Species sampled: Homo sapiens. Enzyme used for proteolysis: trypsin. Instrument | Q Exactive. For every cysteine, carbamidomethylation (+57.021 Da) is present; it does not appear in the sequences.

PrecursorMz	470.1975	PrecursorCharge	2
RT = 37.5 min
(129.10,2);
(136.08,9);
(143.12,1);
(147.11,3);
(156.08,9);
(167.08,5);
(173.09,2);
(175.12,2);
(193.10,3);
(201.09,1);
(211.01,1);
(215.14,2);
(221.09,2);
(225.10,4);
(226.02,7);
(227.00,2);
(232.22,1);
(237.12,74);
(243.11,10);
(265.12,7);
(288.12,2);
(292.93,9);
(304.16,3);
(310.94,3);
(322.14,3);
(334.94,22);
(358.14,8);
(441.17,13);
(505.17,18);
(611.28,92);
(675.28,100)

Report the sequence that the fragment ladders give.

The precursor's neutral mass is 938.380 Da, given m/z 470.1975 and charge 2+.

y series | from C-terminus | start H2O + H+ (19.018):
y1 156.08: +137.06 = H
y2 243.11: +87.03 = S
y3 358.14: +115.03 = D
y4 505.17: +147.03 = M(+15.99)
y6 675.28: +170.11 = a mass that would fit A + V, or G + L/I
MH+ minus the last y ion: 264.11 = a mass that would fit T + Y

b series, N-terminal residue first, counted from a proton (1.007):
b2 265.12: +264.11 = a mass that would fit T + Y
b3 322.14: +57.02 = G

b 322.14 plus y 505.17 differs from the neutral mass plus two protons by 113.08 = L/I

That gives (264.11 Da)GLM(+15.99)DSH; these steps do not settle the rest. I and L are not distinguished.

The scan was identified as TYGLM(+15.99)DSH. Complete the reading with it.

The gap of 264.11 is TY, calculated 264.111.
Its calculated mass is 938.380 Da, and the precursor gives 938.380.

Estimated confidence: 0.99
Annotation: {"156.08": "y1", "243.11": "y2", "358.14": "y3", "505.17": "y4", "675.28": "y6", "265.12": "b2", "322.14": "b3", "225.10": "y2-H2O", "441.17": "y4-CH4SO", "611.28": "y6-CH4SO", "237.12": "a2", "193.10": "YG-CO internal", "221.09": "YG internal", "136.08": "immonium Y"}